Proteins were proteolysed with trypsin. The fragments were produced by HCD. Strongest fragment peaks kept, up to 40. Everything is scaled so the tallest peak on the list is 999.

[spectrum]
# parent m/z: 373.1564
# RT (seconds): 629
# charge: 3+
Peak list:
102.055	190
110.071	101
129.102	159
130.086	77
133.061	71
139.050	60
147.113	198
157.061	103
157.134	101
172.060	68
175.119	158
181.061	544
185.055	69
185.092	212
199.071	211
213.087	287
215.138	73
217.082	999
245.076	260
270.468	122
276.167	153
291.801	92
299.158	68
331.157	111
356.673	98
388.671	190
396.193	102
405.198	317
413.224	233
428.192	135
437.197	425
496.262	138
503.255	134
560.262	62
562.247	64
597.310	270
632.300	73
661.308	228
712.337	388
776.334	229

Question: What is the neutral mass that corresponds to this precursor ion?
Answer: Computed: 1116.447 Da. Method: (m/z − 1.00728) × 3.

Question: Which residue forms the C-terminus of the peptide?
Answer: Residue: arginine (R).

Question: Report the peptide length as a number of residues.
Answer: It has 9 residues.

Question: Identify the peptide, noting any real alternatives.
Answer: DEPDTM(+15.99)HTR
Estimated probability: 0.99

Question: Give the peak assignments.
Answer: 102.055 -> imm. E, 110.071 -> imm. H, 175.119 -> y1, 185.092 -> int PD-28, 213.087 -> int PD, 217.082 -> a2, 245.076 -> b2, 276.167 -> y2, 291.801 -> y7(3+), 299.158 -> y5-64(2+), 331.157 -> y5(2+), 356.673 -> y6-64(2+), 388.671 -> y6(2+), 405.198 -> y7-64(2+), 413.224 -> y3, 428.192 -> y7-18(2+), 437.197 -> y7(2+), 496.262 -> y4-64, 560.262 -> y4, 597.310 -> y5-64, 661.308 -> y5, 712.337 -> y6-64, 776.334 -> y6